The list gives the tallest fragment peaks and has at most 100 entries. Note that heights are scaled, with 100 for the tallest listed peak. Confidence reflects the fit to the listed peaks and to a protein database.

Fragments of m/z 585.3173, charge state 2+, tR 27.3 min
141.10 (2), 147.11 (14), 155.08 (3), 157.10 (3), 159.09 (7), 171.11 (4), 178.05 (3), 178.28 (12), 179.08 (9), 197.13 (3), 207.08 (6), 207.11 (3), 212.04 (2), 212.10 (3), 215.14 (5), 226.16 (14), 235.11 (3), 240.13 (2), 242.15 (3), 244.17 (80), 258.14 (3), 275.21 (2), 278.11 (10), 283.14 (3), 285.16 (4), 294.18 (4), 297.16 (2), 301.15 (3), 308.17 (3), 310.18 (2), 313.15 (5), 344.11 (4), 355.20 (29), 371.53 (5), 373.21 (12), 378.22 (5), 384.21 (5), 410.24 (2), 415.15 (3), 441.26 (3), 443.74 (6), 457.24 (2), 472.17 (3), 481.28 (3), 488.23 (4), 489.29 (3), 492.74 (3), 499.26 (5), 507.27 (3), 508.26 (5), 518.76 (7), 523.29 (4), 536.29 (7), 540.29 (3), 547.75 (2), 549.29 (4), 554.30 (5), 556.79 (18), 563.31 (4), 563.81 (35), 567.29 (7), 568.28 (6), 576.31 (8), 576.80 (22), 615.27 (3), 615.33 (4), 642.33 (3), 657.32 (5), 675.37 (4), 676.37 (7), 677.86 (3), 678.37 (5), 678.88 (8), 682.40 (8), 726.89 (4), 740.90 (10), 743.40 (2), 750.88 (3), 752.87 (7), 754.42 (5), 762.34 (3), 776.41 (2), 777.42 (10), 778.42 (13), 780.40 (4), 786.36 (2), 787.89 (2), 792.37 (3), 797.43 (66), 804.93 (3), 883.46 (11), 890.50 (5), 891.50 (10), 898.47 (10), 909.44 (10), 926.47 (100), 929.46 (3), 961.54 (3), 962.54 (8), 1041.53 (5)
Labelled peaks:
147.11,y1
157.10,b1
226.16,y2-H2O
242.15,internal-QL
244.17,y2
285.16,b2
355.20,y3-H2O
373.21,y3
441.26,b3
488.23,y4
507.27,y8^2
576.31,precursor-H2O^2
576.80,precursor-NH3^2
682.40,b5
780.40,b6-NH3
797.43,b6
898.47,a7
909.44,b7-NH3
926.47,b7
Putative IDs:
* [Carbamyl]-LQRQLDEPK - probable, 90%
Modifications: carbamylation on the N-terminus | Theoretical neutral mass: 1168.6200 Da | Mass error: +0.0 ppm | Matched intensity: 49% | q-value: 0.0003 | Precursor neutral mass: 1168.620 Da | Stretches of unproven order: Q4-L5

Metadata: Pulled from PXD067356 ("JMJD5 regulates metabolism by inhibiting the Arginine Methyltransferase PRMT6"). The study covers Homo sapiens and Mus musculus. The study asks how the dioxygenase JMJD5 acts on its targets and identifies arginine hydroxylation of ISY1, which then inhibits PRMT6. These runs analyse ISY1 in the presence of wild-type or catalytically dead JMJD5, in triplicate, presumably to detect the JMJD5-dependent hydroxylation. Sample details: genotype: JMJD5 wild type. The proteins had been digested by trypsin. Instrument = Orbitrap Fusion Lumos; fragmentation = HCD.